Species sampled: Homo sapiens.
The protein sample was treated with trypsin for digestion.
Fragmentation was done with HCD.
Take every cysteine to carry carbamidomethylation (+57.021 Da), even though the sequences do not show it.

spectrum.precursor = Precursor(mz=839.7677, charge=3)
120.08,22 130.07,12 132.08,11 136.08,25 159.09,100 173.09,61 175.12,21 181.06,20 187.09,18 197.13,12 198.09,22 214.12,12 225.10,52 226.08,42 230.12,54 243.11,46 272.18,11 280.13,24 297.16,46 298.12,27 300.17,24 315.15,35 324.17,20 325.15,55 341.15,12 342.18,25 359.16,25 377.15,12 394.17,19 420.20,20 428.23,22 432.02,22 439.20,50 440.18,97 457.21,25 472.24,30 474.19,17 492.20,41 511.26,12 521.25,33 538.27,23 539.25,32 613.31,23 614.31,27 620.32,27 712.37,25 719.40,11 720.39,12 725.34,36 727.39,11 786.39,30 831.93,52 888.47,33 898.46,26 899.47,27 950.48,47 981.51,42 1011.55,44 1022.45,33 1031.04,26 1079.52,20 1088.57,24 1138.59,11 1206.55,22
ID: QNVDVWLWQLEGSSVVTMGGRR
Assignment confidence: 0.90
Could also be: none close
Modifications: none | Precursor mass error: +8.7 ppm | Share of listed intensity explained: 48% | Bonds covered: 7 of 21 | Protein match: 3-hydroxyanthranilate 3,4-dioxygenase (HAAO, P46952) | Position in protein: 224-245 | Protein's organism: Homo sapiens | Measured neutral mass: 2516.281 Da
Matched peaks:
120.08,22 [?] 130.07,12 [?] 132.08,11 [?] 136.08,25 [?] 159.09,100 [immonium W] 173.09,61 [?] 175.12,21 [y1+] 181.06,20 [?] 187.09,18 [?] 197.13,12 [?] 198.09,22 [?] 214.12,12 [internal NV] 225.10,52 [b2-H2O+] 226.08,42 [b2-NH3+] 230.12,54 [?] 243.11,46 [b2+] 272.18,11 [internal WL-CO] 280.13,24 [?] 297.16,46 [?] 298.12,27 [?] 300.17,24 [internal WL] 315.15,35 [internal WQ] 324.17,20 [b3-H2O+] 325.15,55 [b3-NH3+] 341.15,12 [?] 342.18,25 [b3+] 359.16,25 [?] 377.15,12 [?] 394.17,19 [?] 420.20,20 [?] 428.23,22 [internal LWQ] 432.02,22 [?] 439.20,50 [b4-H2O+] 440.18,97 [b4-NH3+] 457.21,25 [b4+] 472.24,30 [?] 474.19,17 [?] 492.20,41 [?] 511.26,12 [?] 521.25,33 [?] 538.27,23 [b5-H2O+] 539.25,32 [b5-NH3+] 613.31,23 [?] 614.31,27 [?] 620.32,27 [?] 712.37,25 [?] 719.40,11 [?] 720.39,12 [?] 725.34,36 [b6-NH3+] 727.39,11 [?] 786.39,30 [?] 831.93,52 [y15++] 888.47,33 [y16++] 898.46,26 [?] 899.47,27 [?] 950.48,47 [?] 981.51,42 [y17++] 1011.55,44 [?] 1022.45,33 [?] 1031.04,26 [y18++] 1079.52,20 [?] 1088.57,24 [y19++] 1138.59,11 [?] 1206.55,22 [?]